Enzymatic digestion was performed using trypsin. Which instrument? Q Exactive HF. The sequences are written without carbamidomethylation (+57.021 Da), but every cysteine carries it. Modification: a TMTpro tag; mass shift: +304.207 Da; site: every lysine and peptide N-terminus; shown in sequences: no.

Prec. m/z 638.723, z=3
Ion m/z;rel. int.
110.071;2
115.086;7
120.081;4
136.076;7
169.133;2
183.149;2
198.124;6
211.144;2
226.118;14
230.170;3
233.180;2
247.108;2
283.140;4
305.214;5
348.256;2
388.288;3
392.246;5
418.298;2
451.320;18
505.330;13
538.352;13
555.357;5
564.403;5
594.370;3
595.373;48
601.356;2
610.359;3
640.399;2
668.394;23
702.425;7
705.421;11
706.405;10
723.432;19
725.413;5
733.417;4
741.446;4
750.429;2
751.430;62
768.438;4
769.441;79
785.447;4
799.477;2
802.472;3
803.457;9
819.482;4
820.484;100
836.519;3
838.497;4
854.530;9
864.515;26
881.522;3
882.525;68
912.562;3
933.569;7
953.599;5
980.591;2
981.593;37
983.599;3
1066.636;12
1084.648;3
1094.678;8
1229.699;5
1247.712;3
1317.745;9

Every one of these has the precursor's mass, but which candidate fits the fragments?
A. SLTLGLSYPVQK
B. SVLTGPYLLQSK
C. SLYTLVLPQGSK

Final answer: C, SLYTLVLPQGSK. Count of matched b and y ions: 4 for A, 3 for B and 14 for C.

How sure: secure
Fragment ions: 136.076 imm. Y; 183.149 int. LP-CO; 198.124 int. PQ-CO; 211.144 int. LP; 226.118 int. PQ; 283.140 int. PQG; 305.214 intact tag; 392.246 b_1+; 451.320 y_1+; 505.330 b_2+; 538.352 y_2+; 595.373 y_3+; 640.399 a_3+; 668.394 b_3+; 705.421 y_10++; 706.405 y_4-NH3+; 723.432 y_4+; 741.446 a_4+; 751.430 b_4-H2O+; 769.441 b_4+; 802.472 y_5-H2O+; 803.457 y_5-NH3+; 820.484 y_5+; 854.530 a_5+; 864.515 b_5-H2O+; 882.525 b_5+; 933.569 y_6+; 953.599 a_6+; 981.593 b_6+; 1094.678 b_7+